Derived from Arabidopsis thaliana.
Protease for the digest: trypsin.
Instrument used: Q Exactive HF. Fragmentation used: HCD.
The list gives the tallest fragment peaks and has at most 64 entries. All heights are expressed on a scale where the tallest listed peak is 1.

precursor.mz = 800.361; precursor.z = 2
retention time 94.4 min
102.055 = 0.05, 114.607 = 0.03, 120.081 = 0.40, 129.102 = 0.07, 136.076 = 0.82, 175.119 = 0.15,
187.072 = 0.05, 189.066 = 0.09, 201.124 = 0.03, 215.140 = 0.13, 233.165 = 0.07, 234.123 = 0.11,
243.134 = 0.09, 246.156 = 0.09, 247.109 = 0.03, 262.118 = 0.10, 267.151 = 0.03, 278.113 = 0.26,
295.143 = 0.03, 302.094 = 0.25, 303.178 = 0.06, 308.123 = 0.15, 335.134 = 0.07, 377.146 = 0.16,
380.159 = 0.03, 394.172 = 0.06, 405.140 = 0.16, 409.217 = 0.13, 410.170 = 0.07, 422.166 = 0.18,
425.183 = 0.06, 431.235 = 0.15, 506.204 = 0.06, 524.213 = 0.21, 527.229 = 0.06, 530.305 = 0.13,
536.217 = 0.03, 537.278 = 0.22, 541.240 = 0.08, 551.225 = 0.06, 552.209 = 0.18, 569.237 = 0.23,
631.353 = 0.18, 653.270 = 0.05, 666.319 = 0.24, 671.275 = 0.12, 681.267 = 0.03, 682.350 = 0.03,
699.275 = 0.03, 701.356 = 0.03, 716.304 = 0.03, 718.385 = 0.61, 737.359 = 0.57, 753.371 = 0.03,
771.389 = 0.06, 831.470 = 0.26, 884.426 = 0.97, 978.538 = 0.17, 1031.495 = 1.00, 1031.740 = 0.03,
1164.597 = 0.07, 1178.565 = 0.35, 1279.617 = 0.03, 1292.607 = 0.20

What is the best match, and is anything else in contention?
SGYNFFFAEQYAR
P(correct): 99%

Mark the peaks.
{"Imm-E": 102.055, "Imm-F": 120.081, "Imm-Y": 136.076, "y1+": 175.119, "NF-CO internal": 234.123, "y2+": 246.156, "NF internal": 262.118, "FF-CO internal": 267.151, "YN internal": 278.113, "FF internal": 295.143, "b3+": 308.123, "GYN internal": 335.134, "a4+": 394.172, "b4-NH3+": 405.140, "y3+": 409.217, "b4+": 422.166, "YNF internal": 425.183, "y4+": 537.278, "a5+": 541.240, "b5-H2O+": 551.225, "b5-NH3+": 552.209, "b5+": 569.237, "y5+": 666.319, "b6-NH3+": 699.275, "b6+": 716.304, "y6+": 737.359, "y7+": 884.426, "y8+": 1031.495, "y9+": 1178.565, "y10+": 1292.607}

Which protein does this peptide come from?
High mobility group B protein 10 (HMGB10, Q9LTT3), residues 243 to 255 (other genes whose proteins hold it: 2).

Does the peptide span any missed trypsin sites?
No missed sites.